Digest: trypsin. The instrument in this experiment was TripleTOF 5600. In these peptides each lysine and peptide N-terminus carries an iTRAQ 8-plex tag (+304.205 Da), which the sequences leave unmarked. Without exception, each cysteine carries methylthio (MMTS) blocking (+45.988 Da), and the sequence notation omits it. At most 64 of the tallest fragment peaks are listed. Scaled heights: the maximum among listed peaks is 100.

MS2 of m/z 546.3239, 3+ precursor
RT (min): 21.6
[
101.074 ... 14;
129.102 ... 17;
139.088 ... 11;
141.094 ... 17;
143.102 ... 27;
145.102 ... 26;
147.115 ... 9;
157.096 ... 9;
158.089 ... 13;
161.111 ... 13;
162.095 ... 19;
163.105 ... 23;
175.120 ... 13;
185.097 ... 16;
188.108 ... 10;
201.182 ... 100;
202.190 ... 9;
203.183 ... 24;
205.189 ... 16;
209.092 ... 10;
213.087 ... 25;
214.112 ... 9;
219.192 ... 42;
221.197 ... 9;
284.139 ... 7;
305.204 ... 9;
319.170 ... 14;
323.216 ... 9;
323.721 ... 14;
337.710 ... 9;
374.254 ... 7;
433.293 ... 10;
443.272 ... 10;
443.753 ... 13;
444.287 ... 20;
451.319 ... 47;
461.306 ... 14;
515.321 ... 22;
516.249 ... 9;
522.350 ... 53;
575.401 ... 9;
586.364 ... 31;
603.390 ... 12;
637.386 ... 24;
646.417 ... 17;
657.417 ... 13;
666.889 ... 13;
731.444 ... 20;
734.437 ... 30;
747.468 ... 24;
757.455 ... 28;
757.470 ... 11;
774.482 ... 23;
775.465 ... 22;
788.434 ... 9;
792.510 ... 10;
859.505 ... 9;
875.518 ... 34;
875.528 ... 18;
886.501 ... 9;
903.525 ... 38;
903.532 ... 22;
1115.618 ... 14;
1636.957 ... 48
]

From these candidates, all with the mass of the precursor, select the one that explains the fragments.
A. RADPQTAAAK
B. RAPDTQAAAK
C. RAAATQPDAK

(C)

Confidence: high
Fragment assignments:
451.32 y1
522.35 y2
637.39 y3
734.44 y4
461.31 b1
603.39 b3
337.71 b4 2+
775.47 b5
903.53 b6
1115.62 b8
515.32 b2-NH3
586.36 b3-NH3
757.46 b5-H2O
886.50 b6-NH3
443.27 b6-H2O 2+
443.75 b6-NH3 2+
575.40 a3
1636.96 precursor